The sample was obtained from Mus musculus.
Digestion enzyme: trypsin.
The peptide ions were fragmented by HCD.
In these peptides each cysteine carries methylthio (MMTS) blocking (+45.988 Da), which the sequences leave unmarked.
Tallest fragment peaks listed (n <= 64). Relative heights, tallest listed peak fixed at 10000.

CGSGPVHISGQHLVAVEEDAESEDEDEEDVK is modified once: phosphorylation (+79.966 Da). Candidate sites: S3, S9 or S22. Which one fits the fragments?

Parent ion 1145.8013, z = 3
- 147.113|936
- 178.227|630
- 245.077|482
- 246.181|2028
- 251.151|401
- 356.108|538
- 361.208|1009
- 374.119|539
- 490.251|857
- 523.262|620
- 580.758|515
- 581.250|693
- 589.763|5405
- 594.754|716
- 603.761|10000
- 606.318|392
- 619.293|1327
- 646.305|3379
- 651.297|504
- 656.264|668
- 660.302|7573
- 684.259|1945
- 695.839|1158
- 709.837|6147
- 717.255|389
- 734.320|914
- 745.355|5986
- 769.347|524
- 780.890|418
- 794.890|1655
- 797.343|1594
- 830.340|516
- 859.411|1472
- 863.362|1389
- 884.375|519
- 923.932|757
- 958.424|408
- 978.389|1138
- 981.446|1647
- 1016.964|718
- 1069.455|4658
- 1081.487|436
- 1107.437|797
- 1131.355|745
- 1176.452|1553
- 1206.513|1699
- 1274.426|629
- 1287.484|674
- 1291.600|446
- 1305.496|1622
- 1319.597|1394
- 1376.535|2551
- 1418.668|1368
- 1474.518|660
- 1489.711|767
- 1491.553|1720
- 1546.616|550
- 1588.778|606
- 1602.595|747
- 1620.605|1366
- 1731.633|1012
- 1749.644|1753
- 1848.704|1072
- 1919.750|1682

Placement on S22 fits b_12++ at 603.761, b_13++ at 660.302 and b_14++ at 709.837; placement on S9 does not. Agreement with b_12++ at 603.761, b_13++ at 660.302 and b_14++ at 709.837 is found for S22 but not for S3. The site is S22: CGSGPVHISGQHLVAVEEDAES[Phospho]EDEDEEDVK.

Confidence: 0.98
Fragment ions: 147.113 = y_1 | 245.077 = internal ED | 246.181 = y_2 | 251.151 = internal HI | 356.108 = internal EED-H2O | 361.208 = y_3 | 374.119 = internal EED | 490.251 = y_4 | 594.754 = b_12-H2O++ | 603.761 = b_12++ | 619.293 = y_5 | 651.297 = b_13-H2O++ | 656.264 = a_7 | 660.302 = b_13++ | 684.259 = b_7 | 709.837 = b_14++ | 734.320 = y_6 | 745.355 = b_15++ | 769.347 = a_8 | 794.890 = b_16++ | 797.343 = b_8 | 859.411 = b_17++ | 863.362 = y_7 | 884.375 = b_9 | 923.932 = b_18++ | 978.389 = y_8 | 981.446 = b_19++ | 1016.964 = b_20++ | 1069.455 = b_11 | 1081.487 = b_21++ | 1107.437 = y_9 | 1176.452 = y_10-H3PO4 | 1206.513 = b_12 | 1274.426 = y_10 | 1291.600 = a_13 | 1305.496 = y_11-H3PO4 | 1319.597 = b_13 | 1376.535 = y_12-H3PO4 | 1418.668 = b_14 | 1474.518 = y_12 | 1489.711 = b_15 | 1491.553 = y_13-H3PO4 | 1546.616 = b_29-H3PO4++ | 1588.778 = b_16 | 1620.605 = y_14-H3PO4 | 1749.644 = y_15-H3PO4 | 1848.704 = y_16-H3PO4 | 1919.750 = y_17-H3PO4